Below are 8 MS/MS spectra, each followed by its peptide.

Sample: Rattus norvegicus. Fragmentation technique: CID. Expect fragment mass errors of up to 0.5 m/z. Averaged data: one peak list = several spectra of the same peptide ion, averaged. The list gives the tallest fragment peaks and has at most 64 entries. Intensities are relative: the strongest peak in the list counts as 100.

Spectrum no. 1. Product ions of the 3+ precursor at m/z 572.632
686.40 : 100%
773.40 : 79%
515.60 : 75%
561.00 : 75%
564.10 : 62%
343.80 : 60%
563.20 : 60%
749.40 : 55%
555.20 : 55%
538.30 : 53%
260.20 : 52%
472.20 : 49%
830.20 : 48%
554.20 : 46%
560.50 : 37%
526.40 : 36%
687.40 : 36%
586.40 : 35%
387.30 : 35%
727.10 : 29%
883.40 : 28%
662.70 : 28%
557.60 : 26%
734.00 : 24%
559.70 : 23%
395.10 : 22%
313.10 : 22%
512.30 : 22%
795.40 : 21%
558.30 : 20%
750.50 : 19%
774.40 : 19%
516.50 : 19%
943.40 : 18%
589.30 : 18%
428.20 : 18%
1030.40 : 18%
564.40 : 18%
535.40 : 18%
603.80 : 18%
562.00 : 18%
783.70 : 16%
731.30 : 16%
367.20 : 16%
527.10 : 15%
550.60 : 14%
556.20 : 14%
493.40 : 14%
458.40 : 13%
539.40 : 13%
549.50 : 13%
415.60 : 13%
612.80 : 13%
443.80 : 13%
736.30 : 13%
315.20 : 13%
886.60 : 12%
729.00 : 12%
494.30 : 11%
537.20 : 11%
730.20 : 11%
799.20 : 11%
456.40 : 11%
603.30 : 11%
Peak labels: {"589.30": "y5", "686.40": "y6 +P", "343.80": "y6(2+)", "773.40": "y7 +S", "387.30": "y7(2+)", "886.60": "y8 +L", "443.80": "y8(2+)", "493.40": "y9(2+) +V", "557.60": "y10(2+) +Q", "736.30": "y13(2+) +EVE", "603.30": "b5", "731.30": "b6 +Q", "830.20": "b7 +V", "415.60": "b7(2+)", "943.40": "b8 +L", "472.20": "b8(2+)", "1030.40": "b9 +S", "515.60": "b9(2+)", "564.10": "b10(2+) +P", "555.20": "b10-18(2+)", "687.40": "y6 iso1", "774.40": "y7 iso1"}
Best hit: MNEVEQVLSPGMLLR (prob. 0.99)
Residues the ladder does not order: M1-N2, E3-E5, G11-R15

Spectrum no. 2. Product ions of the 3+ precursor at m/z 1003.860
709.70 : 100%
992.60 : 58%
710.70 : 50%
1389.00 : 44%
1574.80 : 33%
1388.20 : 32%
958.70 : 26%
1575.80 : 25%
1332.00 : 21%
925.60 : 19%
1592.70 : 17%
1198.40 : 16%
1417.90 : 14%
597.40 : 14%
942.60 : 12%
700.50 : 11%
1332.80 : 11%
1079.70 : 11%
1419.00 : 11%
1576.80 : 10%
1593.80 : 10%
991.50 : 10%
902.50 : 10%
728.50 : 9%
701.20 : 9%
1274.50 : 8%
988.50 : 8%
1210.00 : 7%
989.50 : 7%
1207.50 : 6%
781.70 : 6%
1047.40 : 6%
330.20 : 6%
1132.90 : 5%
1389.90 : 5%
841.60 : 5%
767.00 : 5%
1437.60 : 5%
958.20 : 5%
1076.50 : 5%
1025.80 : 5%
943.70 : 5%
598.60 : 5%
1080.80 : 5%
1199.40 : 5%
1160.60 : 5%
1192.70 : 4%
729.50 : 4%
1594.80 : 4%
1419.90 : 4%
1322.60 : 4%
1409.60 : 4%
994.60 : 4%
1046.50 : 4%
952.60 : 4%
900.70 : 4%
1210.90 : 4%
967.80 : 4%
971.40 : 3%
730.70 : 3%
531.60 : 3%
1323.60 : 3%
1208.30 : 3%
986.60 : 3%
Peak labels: {"597.40": "y5", "728.50": "y6 +M", "841.60": "y7 +L", "942.60": "y8 +T", "1079.70": "y9 +H", "1192.70": "y10 +L", "1417.90": "y13 +PAG", "709.70": "y13(2+)", "767.00": "y14(2+) +D", "967.80": "y17(2+) +C(cam)QL", "1046.50": "y19(2+) +AS", "1160.60": "y21(2+) +NL", "1274.50": "y23(2+) +EV", "1332.00": "y24(2+) +D", "1388.20": "y25(2+) +L", "1592.70": "b14", "925.60": "y8-17", "700.50": "y13-18(2+)", "330.20": "b3-18", "1574.80": "b14-18", "1198.40": "b22-18(2+)", "902.50": "b25-18(3+) or b25-17(3+)", "598.60": "y5 iso1", "729.50": "y6 iso1", "943.70": "y8 iso1", "1080.80": "y9 iso1", "1419.00": "y13 iso1", "1575.80": "b14-18 iso1", "1593.80": "b14 iso1"}
Best hit: HPLDEVNLASC(cam)QLDPAGLHTLMPVLLR (prob. 0.99)
Source protein: NLR family member X1 (Nlrx1, Q5FVQ8); Residues the ladder does not order: H1-P2, E5-V6, N7-L8, A9-S10, C11-L13, P15-G17, P23-R27

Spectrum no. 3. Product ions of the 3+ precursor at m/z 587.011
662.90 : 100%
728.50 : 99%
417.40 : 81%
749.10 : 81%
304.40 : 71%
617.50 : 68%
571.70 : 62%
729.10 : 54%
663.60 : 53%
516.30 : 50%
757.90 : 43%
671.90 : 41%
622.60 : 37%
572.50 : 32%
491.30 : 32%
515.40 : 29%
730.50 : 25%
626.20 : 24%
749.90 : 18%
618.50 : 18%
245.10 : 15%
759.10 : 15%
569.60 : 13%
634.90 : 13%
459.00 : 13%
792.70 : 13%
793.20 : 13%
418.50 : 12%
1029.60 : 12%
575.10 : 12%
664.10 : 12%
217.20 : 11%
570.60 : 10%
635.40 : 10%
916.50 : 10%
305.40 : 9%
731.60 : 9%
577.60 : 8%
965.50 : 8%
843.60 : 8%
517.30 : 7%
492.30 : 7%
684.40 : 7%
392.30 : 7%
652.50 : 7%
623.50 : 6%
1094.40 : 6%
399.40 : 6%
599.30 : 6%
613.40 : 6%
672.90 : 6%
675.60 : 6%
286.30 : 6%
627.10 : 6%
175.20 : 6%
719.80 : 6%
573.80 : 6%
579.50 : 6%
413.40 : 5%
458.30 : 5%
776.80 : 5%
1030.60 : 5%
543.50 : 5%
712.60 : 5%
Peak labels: {"175.20": "y1 +R", "304.40": "y2 +E", "417.40": "y3 +L", "516.30": "y4 +V", "617.50": "y5 +T", "730.50": "y6 +L", "843.60": "y7 +L", "634.90": "y12(2+)", "684.40": "y13(2+) +V", "757.90": "y14(2+) +F", "245.10": "b2 +MI", "392.30": "b3 +F", "491.30": "b4 +V", "916.50": "b9", "459.00": "b9(2+)", "1029.60": "b10 +L", "515.40": "b10(2+)", "571.70": "b11(2+) +L", "622.60": "b12(2+) +T", "671.90": "b13(2+) +V", "728.50": "b14(2+) +L", "793.20": "b15(2+) +E", "286.30": "y2-18", "399.40": "y3-18", "599.30": "y5-18", "712.60": "y6-18", "577.60": "y11-18(2+)", "675.60": "y13-18(2+)", "613.40": "b12-18(2+)", "662.90": "b13-18(2+)", "217.20": "a2", "418.50": "y3 iso1", "492.30": "b4 iso1", "517.30": "y4 iso1", "618.50": "y5 iso1", "731.60": "y6 iso1", "1030.60": "b10 iso1"}
Best hit: MIFVPGSIALLTVLER (prob. 0.99)
Source protein: Estradiol 17-beta-dehydrogenase 11 (Hsd17b11, Q6AYS8); Residues the ladder does not order: M1-I2, P5-A9

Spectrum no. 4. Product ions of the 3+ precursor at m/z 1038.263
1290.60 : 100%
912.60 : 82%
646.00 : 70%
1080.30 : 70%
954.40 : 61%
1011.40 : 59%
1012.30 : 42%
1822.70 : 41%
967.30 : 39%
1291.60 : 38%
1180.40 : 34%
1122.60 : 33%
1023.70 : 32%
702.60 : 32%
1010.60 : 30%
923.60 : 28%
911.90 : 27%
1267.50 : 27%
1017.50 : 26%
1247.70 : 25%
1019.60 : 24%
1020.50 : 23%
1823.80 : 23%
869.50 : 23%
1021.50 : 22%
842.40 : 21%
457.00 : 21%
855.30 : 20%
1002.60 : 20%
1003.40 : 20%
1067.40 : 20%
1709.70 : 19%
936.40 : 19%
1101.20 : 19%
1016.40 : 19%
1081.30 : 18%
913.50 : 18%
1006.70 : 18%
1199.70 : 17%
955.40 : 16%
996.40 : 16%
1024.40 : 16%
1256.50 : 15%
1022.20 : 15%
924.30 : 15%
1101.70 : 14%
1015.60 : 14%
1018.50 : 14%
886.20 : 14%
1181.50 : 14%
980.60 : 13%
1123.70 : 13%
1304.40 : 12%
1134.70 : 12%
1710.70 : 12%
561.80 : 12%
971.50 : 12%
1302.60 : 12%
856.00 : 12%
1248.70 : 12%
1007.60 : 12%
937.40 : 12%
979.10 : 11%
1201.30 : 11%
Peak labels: {"1122.60": "y10", "561.80": "y10(2+)", "1290.60": "y12 +PA", "646.00": "y12(2+)", "702.60": "y13(2+) +L", "923.60": "y19(2+)", "967.30": "y20(2+) +S", "1023.70": "y21(2+) +I", "1080.30": "y22(2+) +L", "954.40": "b9", "1067.40": "b10 +L", "1180.40": "b11 +I", "1267.50": "b12 +S", "1709.70": "b18", "1822.70": "b19 +L", "911.90": "b19(2+)", "996.40": "b21(2+) +PA", "1101.20": "b23(2+) +PI", "1247.70": "b26(2+) +PPV", "936.40": "b9-18", "855.30": "b8 or b18(2+)", "937.40": "b9-18 iso1", "955.40": "b9 iso1", "1123.70": "y10 iso1", "1181.50": "b11 iso1", "1291.60": "y12 iso1", "1710.70": "b18 iso1", "1823.80": "b19 iso1"}
Best hit: LTADDLLLVLISGGGSALLPAPIPPVTLEEK (prob. 0.90)
Source protein: Glycerate kinase (Glyctk, Q0VGK3); Residues the ladder does not order: L1-V9, G13-L18, P20-A21, P22-I23, P24-V26, T27-K31

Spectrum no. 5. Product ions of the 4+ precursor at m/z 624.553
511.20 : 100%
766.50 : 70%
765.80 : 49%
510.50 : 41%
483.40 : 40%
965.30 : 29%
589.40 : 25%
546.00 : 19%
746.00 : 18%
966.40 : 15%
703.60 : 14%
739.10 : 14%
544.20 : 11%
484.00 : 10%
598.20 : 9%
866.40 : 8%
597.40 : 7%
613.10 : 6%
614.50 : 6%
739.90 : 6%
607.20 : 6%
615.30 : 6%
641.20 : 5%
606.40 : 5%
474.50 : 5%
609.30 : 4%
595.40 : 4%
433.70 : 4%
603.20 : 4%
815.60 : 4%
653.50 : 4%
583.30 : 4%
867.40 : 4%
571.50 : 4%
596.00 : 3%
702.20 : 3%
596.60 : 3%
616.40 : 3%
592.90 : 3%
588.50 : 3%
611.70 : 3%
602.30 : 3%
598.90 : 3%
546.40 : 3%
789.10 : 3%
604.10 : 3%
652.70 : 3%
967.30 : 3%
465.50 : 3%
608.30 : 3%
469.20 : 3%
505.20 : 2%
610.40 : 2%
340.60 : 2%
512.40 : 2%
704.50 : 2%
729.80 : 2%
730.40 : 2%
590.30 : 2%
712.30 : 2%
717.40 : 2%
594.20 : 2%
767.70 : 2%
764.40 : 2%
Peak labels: {"594.20": "y5", "510.50": "y10(2+)", "546.00": "y11(2+) +A", "595.40": "y12(2+) +V", "765.80": "y15(2+) +PED", "511.20": "y15(3+)", "544.20": "y16(3+) +V", "641.20": "b6", "866.40": "b8 +PQ", "965.30": "b9 +V", "483.40": "b9(2+)", "703.60": "b13(2+)", "739.10": "b14(2+) +A", "867.40": "b8 iso1", "966.40": "b9 iso1"}
Best hit: HSLSSEPQVPEDVAPPGSSPHANR (prob. 0.90)
Residues the ladder does not order: H1-E6, P7-Q8, P10-D12, P15-S19, P20-R24

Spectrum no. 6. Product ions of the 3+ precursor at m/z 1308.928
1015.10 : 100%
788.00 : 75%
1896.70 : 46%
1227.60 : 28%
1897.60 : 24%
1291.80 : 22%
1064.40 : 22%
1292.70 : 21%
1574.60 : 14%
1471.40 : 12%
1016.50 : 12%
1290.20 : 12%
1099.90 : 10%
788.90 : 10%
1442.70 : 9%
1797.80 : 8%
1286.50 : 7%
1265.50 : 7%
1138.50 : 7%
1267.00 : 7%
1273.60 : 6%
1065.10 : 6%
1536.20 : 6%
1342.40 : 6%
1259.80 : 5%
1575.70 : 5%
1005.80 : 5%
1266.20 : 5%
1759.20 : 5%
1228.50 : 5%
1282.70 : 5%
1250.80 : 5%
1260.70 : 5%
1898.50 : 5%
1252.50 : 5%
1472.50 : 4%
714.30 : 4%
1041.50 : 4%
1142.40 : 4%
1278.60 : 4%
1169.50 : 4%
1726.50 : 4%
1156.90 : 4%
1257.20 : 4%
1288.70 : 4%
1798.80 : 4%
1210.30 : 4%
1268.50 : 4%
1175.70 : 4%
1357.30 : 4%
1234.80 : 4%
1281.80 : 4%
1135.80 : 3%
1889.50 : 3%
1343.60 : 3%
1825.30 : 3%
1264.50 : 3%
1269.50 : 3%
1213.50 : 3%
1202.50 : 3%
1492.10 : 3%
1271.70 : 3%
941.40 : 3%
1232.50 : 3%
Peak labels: {"1574.60": "y14", "788.00": "y14(2+)", "1015.10": "y18(2+)", "1064.40": "y19(2+) +V", "1099.90": "y20(2+) +A", "1227.60": "y23(2+) +PSA", "1291.80": "y24(2+) +E", "1442.70": "y27(2+) +TAE", "1492.10": "y28(2+) +V", "1041.50": "b10", "1142.40": "b11 +T", "1213.50": "b12 +A", "1342.40": "b13 +E", "1471.40": "b14 +E", "1726.50": "b17 +PSA", "1797.80": "b18 +A", "1896.70": "b19 +V", "1759.20": "b34(2+)", "1343.60": "b13 iso1", "1472.50": "b14 iso1", "1575.70": "y14 iso1", "1798.80": "b18 iso1", "1897.60": "b19 iso1"}
Best hit: LGLGIDEDEVTAEEPSAAVPDEIPPLEGDEDASRMEE (prob. 0.90)
Source protein: Heat shock protein HSP 90-beta (Hsp90ab1, P34058); Residues the ladder does not order: L1-E9, P15-A17, P20-I23, P24-R34, M35-E37

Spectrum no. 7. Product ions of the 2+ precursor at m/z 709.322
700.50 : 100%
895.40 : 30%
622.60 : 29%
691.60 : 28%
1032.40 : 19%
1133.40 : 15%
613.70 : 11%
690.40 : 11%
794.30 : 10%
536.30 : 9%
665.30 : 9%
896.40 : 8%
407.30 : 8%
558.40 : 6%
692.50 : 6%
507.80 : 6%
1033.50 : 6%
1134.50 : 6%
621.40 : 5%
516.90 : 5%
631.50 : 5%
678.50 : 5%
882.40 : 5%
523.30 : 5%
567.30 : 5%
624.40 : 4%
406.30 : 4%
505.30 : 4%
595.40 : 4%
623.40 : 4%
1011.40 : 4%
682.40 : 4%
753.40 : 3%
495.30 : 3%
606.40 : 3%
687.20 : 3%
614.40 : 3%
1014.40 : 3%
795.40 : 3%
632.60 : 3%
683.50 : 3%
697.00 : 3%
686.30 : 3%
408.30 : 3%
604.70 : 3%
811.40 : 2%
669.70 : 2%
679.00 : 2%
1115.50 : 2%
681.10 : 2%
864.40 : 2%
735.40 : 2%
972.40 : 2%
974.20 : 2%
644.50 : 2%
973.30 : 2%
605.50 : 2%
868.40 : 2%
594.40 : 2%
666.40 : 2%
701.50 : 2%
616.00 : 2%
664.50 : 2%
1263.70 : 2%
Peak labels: {"407.30": "y3 +MTR", "536.30": "y4 +E", "665.30": "y5 +E", "794.30": "y6 +E", "895.40": "y7 +T", "1032.40": "y8 +H", "1133.40": "y9 +T", "567.30": "y9(2+)", "523.30": "b5", "624.40": "b6 +T", "753.40": "b7 +E", "882.40": "b8 +E", "1011.40": "b9 +E", "1014.40": "y8-18", "1115.50": "y9-18", "505.30": "b5-18", "606.40": "b6-18", "735.40": "b7-18", "864.40": "b8-18", "495.30": "a5", "622.60": "b11(2+) or y10-18(2+)", "700.50": "precursor-18(2+)", "408.30": "y3 iso1", "666.40": "y5 iso1", "795.40": "y6 iso1", "896.40": "y7 iso1", "1033.50": "y8 iso1", "1134.50": "y9 iso1"}
Best hit: GVQTHTEEEMTR (prob. 0.99)
Source protein: Follistatin-related protein 1 (Fstl1, Q62632); Residues the ladder does not order: G1-Q3, M10-R12

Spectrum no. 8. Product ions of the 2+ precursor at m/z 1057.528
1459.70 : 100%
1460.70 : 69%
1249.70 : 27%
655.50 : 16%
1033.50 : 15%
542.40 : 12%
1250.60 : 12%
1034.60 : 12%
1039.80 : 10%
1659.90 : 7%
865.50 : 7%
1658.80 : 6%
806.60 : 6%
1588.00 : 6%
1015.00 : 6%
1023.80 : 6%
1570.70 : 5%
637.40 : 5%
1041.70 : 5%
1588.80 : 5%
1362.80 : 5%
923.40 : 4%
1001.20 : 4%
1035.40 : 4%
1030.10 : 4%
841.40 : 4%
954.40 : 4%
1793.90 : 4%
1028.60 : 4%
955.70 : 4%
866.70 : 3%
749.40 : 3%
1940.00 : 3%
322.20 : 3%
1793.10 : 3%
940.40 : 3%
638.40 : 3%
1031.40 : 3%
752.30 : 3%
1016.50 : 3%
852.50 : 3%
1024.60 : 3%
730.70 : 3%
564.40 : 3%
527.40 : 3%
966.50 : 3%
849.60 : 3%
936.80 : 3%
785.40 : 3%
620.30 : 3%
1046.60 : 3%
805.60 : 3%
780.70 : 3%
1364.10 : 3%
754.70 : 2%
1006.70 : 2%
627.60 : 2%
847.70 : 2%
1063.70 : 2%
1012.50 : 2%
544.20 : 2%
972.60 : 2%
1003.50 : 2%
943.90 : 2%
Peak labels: {"322.20": "y2 +FR", "564.40": "y4 +IE", "749.40": "y6 +GQ", "806.60": "y7 +G", "966.50": "y8 +C(cam)", "1063.70": "y9 +P", "1249.70": "y10 +W", "1362.80": "y11 +L", "1459.70": "y12 +P", "730.70": "y12(2+)", "1588.00": "y13 +Q", "1658.80": "y14 +A", "1001.20": "y18(2+)", "527.40": "b6", "655.50": "b7 +Q", "1793.10": "b17", "1940.00": "b18 +F", "1046.60": "y9-17", "637.40": "b7-18", "847.70": "b9-18", "1033.50": "b10-18", "627.60": "a7", "1250.60": "y10 iso1", "1460.70": "y12 iso1", "1588.80": "y13 iso1", "1659.90": "y14 iso1", "1793.90": "b17 iso1"}
Best hit: LPSSAAQPLWPC(cam)GGQIEFR (prob. 0.99)
Source protein: ATP-binding cassette sub-family C member 6 (Abcc6, O88269); Residues the ladder does not order: P2-A5, G14-Q15, I16-E17